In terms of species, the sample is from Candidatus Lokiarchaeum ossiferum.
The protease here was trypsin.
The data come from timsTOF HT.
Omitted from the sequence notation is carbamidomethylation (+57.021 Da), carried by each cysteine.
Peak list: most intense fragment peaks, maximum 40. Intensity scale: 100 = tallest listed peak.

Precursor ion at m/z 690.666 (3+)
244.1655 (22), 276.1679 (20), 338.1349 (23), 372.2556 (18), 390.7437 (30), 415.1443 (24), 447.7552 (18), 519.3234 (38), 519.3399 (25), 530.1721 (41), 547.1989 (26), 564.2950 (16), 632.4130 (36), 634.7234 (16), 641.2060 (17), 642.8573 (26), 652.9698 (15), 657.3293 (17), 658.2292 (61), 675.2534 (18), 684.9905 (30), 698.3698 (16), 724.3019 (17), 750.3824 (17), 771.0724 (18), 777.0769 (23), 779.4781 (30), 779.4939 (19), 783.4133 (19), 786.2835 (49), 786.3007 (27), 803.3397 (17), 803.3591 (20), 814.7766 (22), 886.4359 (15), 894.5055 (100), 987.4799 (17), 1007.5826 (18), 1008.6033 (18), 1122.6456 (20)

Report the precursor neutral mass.
It is 2068.976 Da, since (m/z − 1.00728) × 3 gives that value.

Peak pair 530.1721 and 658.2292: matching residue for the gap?
The observed gap, 128.0571, agrees with the residue mass of glutamine (Q), 128.0586.

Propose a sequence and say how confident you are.
PSDDDQQYNLDFIFKPK
How sure: 99%

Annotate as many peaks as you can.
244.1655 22 y2
276.1679 20 internal FK
338.1349 23 unknown
372.2556 18 y3
390.7437 30 unknown
415.1443 24 b4
447.7552 18 y7^2+
519.3234 38 y4
519.3399 25 unknown
530.1721 41 b5
547.1989 26 unknown
564.2950 16 unknown
632.4130 36 y5
634.7234 16 unknown
641.2060 17 b6-NH3
642.8573 26 y10^2+
652.9698 15 unknown
657.3293 17 unknown
658.2292 61 b6
675.2534 18 unknown
684.9905 30 prec-NH3^3+
698.3698 16 y11-NH3^2+
724.3019 17 unknown
750.3824 17 unknown
771.0724 18 unknown
777.0769 23 unknown
779.4781 30 y6
779.4939 19 unknown
783.4133 19 unknown
786.2835 49 b7
786.3007 27 unknown
803.3397 17 unknown
803.3591 20 unknown
814.7766 22 unknown
886.4359 15 unknown
894.5055 100 y7
987.4799 17 unknown
1007.5826 18 y8
1008.6033 18 unknown
1122.6456 20 unknown